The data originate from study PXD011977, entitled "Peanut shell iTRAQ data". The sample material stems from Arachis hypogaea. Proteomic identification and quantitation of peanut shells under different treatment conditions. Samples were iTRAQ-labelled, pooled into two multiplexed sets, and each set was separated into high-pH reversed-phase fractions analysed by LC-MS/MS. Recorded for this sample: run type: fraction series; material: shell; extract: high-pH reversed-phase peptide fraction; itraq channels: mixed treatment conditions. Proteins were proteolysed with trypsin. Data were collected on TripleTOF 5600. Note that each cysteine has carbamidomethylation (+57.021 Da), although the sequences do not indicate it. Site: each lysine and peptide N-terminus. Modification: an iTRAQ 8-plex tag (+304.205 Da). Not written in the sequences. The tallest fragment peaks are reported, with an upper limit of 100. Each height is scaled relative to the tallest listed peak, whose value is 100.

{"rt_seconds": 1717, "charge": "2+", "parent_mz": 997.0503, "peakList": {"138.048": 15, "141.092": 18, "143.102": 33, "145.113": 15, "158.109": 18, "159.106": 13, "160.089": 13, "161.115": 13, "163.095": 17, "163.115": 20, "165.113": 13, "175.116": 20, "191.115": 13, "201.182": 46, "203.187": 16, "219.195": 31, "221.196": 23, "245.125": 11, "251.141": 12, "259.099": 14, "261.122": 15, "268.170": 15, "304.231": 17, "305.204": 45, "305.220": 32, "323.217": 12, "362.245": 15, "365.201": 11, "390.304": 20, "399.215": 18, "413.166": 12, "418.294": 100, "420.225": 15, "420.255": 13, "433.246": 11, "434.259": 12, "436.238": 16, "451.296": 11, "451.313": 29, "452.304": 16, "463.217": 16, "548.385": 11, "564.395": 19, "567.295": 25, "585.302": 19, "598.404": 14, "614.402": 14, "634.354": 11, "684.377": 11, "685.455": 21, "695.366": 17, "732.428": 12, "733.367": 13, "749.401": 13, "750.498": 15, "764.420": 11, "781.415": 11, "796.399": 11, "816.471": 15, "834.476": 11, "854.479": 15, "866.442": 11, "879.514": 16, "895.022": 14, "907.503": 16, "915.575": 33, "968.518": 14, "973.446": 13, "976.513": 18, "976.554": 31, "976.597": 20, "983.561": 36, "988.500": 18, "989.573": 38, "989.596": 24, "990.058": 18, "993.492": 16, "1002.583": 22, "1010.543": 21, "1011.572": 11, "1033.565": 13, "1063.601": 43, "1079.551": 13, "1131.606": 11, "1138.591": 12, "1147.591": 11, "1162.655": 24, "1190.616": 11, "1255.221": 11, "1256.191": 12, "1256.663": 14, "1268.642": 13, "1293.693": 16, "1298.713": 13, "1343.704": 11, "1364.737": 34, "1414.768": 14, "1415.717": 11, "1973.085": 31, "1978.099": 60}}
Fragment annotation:
451.313 → y1
567.295 → b2
695.366 → b3
796.399 → b4
983.561 → y5
993.492 → b6-NH3
1010.543 → b6
1138.591 → b7
1298.713 → y8
Candidate: DFQTTLQEFQK - strong, 90%
PTMs: only the fixed ones
Calculated monoisotopic mass: 1992.0778 Da
Mass error: +4.2 ppm
Matched intensity: 9%
Bonds covered: 6 of 10
Order not fixed by the main ion series: D1-F2, T5-L6, E8-Q10